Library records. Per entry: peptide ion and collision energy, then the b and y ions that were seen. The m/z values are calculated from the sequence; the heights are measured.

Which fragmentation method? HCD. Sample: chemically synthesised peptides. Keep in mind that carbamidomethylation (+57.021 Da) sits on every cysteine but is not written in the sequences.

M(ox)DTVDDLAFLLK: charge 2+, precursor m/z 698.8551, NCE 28
147.113:29% <y1>
260.197:25% <y2>
263.070:85% <b2>
364.117:28% <b3>
373.281:19% <y3>
520.349:21% <y4>
591.386:24% <y5>
704.471:9% <y6>
819.497:26% <y7>
934.524:100% <y8>
1033.593:51% <y9>
1134.641:52% <y10>
1249.667:14% <y11>

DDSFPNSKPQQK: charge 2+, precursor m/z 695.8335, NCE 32
147.113:6% <y1>
231.061:29% <b2>
275.171:7% <y2>
318.093:56% <b3>
358.208:1% <y6^2+>
403.230:1% <y3>
415.230:3% <y7^2+>
463.756:79% <y8^2+>
465.162:2% <b4>
500.283:66% <y4>
537.291:14% <y9^2+>
562.214:1% <b5>
580.807:9% <y10^2+>
628.378:7% <y5>
638.320:3% <y11^2+>
715.410:12% <y6>
829.453:13% <y7>
926.505:100% <y8>
988.437:1% <b9>
1073.574:3% <y9>
1116.496:2% <b10>
1160.606:2% <y10>
1244.554:1% <b11>

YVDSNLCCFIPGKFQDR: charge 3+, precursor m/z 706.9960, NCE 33
175.119:17% <y1>
263.139:11% <b2>
378.166:3% <b3>
418.204:2% <y3>
424.225:13% <y7^2+>
565.273:9% <y4>
634.316:2% <y10^2+>
714.332:6% <y11^2+>
750.389:8% <y6>
847.442:100% <y7>
871.411:5% <y14^2+>
928.925:10% <y15^2+>
960.526:12% <y8>
1107.595:8% <y9>
1267.625:9% <y10>
1427.656:7% <y11>

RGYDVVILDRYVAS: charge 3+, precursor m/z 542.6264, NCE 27
106.050:27% <y1>
177.087:28% <y2>
246.614:1% <b4^2+>
276.155:1% <y3>
296.148:2% <b5^2+>
345.682:8% <b6^2+>
377.193:1% <b3>
402.224:5% <b7^2+>
412.219:2% <y7^2+>
458.766:1% <b8^2+>
468.761:2% <y8^2+>
492.220:28% <b4>
518.295:1% <y9^2+>
591.289:72% <b5>
594.330:18% <b10^2+>
595.320:6% <y5>
675.862:44% <b11^2+>
690.357:82% <b6>
710.347:35% <y6>
725.396:100% <b12^2+>
760.915:75% <b13^2+>
803.441:22% <b7>
823.431:46% <y7>
936.515:29% <y8>
1031.552:1% <b9>
1035.583:1% <y9>

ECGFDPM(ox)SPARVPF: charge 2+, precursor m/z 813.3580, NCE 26
166.086:1% <y1>
263.139:100% <y2>
290.081:19% <b2>
347.102:9% <b3>
362.207:8% <y3>
494.170:4% <b4>
509.263:36% <y9^2+>
518.309:7% <y4>
566.776:4% <y10^2+>
589.346:3% <y5>
609.197:16% <b5>
632.758:4% <b11^2+>
640.311:1% <y11^2+>
682.292:10% <b12^2+>
686.398:34% <y6>
706.250:1% <b6>
730.818:4% <b13^2+>
748.837:1% <y13^2+>
773.430:19% <y7>
853.286:3% <b7>
920.466:3% <y8>
940.318:4% <b8>
1017.519:71% <y9>
1108.407:1% <b10>
1132.546:18% <y10>
1264.509:4% <b11>
1279.614:3% <y11>
1336.635:14% <y12>
1363.577:24% <b12>

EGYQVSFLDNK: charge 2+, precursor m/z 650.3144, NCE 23
147.113:3% <y1>
187.071:4% <b2>
261.156:16% <y2>
350.135:8% <b3>
362.187:1% <y6^2+>
376.183:20% <y3>
475.751:5% <y8^2+>
478.193:11% <b4>
489.267:17% <y4>
557.282:10% <y9^2+>
577.262:13% <b5>
585.793:1% <y10^2+>
636.335:20% <y5>
664.294:2% <b6>
723.367:100% <y6>
811.362:1% <b7>
822.436:46% <y7>
924.446:2% <b8>
950.494:15% <y8>
1039.473:2% <b9>
1113.557:2% <y9>
1153.516:1% <b10>
1170.579:1% <y10>

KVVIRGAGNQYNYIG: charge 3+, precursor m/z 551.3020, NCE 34
189.123:29% <y2>
228.171:4% <b2>
327.239:4% <b3>
352.187:2% <y3>
391.256:2% <b8^2+>
440.323:1% <b4>
448.277:18% <b9^2+>
512.307:92% <b10^2+>
593.838:43% <b11^2+>
596.424:5% <b5>
650.860:100% <b12^2+>
732.391:25% <b13^2+>
781.504:2% <b8>
895.547:11% <b9>
1023.606:12% <b10>
1186.669:5% <b11>
1300.712:7% <b12>

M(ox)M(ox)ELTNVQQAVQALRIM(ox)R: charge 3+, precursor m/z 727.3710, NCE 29
175.119:4% <y1>
295.078:32% <b2>
388.234:1% <y6^2+>
424.121:23% <b3>
452.263:2% <y7^2+>
501.797:2% <y8^2+>
537.205:12% <b4>
537.316:4% <y9^2+>
601.345:7% <y10^2+>
638.252:1% <b5>
665.375:33% <y11^2+>
714.909:19% <y12^2+>
752.295:1% <b6>
771.930:45% <y13^2+>
822.454:100% <y14^2+>
851.364:3% <b7>
878.996:70% <y15^2+>
943.517:89% <y16^2+>
1002.588:1% <y8>
1017.035:9% <y17^2+>

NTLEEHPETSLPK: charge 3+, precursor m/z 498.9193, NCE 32
147.113:12% <y1>
216.098:26% <b2>
244.166:100% <y2>
329.182:2% <b3>
357.250:4% <y3>
386.216:49% <y7^2+>
444.282:4% <y4>
454.745:37% <y8^2+>
458.225:2% <b4>
519.267:23% <y9^2+>
545.329:13% <y5>
583.788:67% <y10^2+>
587.267:1% <b5>
640.330:80% <y11^2+>
674.372:10% <y6>
690.854:14% <y12^2+>
771.425:91% <y7>
908.484:8% <y8>
1037.526:8% <y9>
1166.569:2% <y10>

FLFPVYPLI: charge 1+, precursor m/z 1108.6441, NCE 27
342.239:71% <y3>
505.302:100% <y4>
604.349:31% <b5>
701.423:97% <y6>
767.413:81% <b6>
848.492:37% <y7>